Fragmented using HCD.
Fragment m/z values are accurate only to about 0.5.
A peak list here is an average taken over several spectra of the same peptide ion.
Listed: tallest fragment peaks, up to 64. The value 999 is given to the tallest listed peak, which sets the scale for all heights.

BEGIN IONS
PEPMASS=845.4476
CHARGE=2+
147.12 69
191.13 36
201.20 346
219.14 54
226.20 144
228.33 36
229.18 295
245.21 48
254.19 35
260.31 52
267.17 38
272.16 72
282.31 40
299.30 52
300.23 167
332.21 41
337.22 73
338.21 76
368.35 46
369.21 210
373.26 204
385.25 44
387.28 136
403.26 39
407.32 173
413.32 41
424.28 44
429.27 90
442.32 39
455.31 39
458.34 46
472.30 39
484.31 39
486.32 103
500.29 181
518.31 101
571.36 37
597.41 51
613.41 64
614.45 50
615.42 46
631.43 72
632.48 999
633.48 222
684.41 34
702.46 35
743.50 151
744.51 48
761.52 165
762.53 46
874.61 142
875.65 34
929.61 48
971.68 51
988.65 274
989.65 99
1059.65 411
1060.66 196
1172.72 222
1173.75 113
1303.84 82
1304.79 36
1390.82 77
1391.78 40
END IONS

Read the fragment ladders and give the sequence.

Precursor record: m/z 845.4476 | charge 2+ | neutral mass 1688.881 Da.

y ions: C-terminus first, starting mass water plus a proton (19.018):
y1 147.12: +128.10 = K/Q
y2 260.31: +113.19 = L/I
y3 407.32: +147.01 = F
y5 632.48: +225.16 = a gap that may be K/Q + P (this step gives no order)
y6 761.52: +129.04 = E
y7 874.61: +113.09 = L/I
y8 988.65: +114.04 = N
y9 1059.65: +71.00 = A
y10 1172.72: +113.07 = L/I
y11 1303.84: +131.12 = M
y12 1390.82: +86.98 = S
Last y ion to MH+: 299.07 = a gap that may be L/I + W (this step gives no order)

b ladder, read from the N-terminal end, beginning with a proton (1.007):
b2 229.18: +228.17 = a gap that may be D + L/I, or E + V, or M + P, or N + N (this step gives no order)
b3 300.23: +71.05 = A
b4 387.28: +87.05 = S
b5 518.31: +131.03 = M
b6 631.43: +113.12 = L/I
b7 702.46: +71.03 = A
b9 929.61: +227.15 = a gap that may be A + R, or K/Q + V, or L/I + N (this step gives no order)

Sequence with mass gaps: <228.17>ASMLANLE<225.16>FL(K/Q). Read L as L or I.

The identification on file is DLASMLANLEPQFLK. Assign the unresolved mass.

228.17: DL, 228.111 by calculation
225.16: PQ, 225.111 by calculation
The whole peptide comes to 1688.881 Da, against 1688.881 measured.

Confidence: very strong, 99%
What each peak is:
| m/z | ion |
|---|---|
| 147.12 | y1+ |
| 260.31 | y2+ |
| 407.32 | y3+ |
| 632.48 | y5+ |
| 761.52 | y6+ |
| 874.61 | y7+ |
| 988.65 | y8+ |
| 1059.65 | y9+ |
| 1172.72 | y10+ |
| 1303.84 | y11+ |
| 1390.82 | y12+ |
| 229.18 | b2+ |
| 300.23 | b3+ |
| 387.28 | b4+ |
| 518.31 | b5+ |
| 631.43 | b6+ |
| 702.46 | b7+ |
| 929.61 | b9+ |
| 743.50 | y6-H2O+ |
| 971.68 | y8-NH3+ |
| 282.31 | b3-H2O+ |
| 369.21 | b4-H2O+ |
| 500.29 | b5-H2O+ |
| 613.41 | b6-H2O+ |
| 684.41 | b7-H2O+ |
| 201.20 | a2+ |
| 272.16 | a3+ |
| 633.48 | y5+ iso1 |
| 762.53 | y6+ iso1 |
| 875.65 | y7+ iso1 |
| 989.65 | y8+ iso1 |
| 1060.66 | y9+ iso1 |
| 1173.75 | y10+ iso1 |
| 1304.79 | y11+ iso1 |
| 1391.78 | y12+ iso1 |